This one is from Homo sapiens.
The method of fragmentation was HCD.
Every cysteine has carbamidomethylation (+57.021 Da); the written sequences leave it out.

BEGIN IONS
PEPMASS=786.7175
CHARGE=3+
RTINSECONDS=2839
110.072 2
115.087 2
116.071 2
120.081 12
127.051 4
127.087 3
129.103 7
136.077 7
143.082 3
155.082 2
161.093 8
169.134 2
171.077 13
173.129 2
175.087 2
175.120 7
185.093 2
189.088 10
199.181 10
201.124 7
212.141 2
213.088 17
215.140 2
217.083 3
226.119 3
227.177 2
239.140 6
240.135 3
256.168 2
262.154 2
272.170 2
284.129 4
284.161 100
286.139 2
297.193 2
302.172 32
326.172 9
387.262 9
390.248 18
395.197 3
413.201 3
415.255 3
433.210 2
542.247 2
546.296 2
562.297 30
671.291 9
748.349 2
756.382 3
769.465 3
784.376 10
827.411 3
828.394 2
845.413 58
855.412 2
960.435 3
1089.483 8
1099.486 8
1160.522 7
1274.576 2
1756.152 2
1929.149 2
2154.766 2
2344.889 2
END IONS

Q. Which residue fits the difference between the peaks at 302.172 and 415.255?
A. The observed gap, 113.083, agrees with the residue mass of leucine or isoleucine (L/I), 113.084.

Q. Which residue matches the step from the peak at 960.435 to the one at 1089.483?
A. Difference 129.048, in line with glutamate (E) (residue mass 129.043).

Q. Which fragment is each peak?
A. 284.16 = b3-H2O+; 845.41 = y8+; 302.17 = b3+; 562.30 = y5+; 390.25 = y3+; 213.09 = internal PD; 171.08 = b2-H2O+; 199.18 = internal LI-CO; 189.09 = b2+; 387.26 = a4+; 326.17 = internal IPD; 671.29 = internal PDLSEE; 1089.48 = y10+; 161.09 = a2+; 201.12 = internal SL; 175.12 = y1+; 1160.52 = y11+; 415.26 = b4+; 413.20 = internal PDLS; 960.44 = y9+; 827.41 = y8-H2O+; 217.08 = internal SE; 542.25 = internal PDLSE; 828.39 = y8-NH3+; 173.13 = internal SL-CO; 185.09 = internal PD-CO; 262.15 = y2+; 227.18 = internal LI

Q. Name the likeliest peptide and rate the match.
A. TSLIPDLSEELAEDPADGDKSR (99%)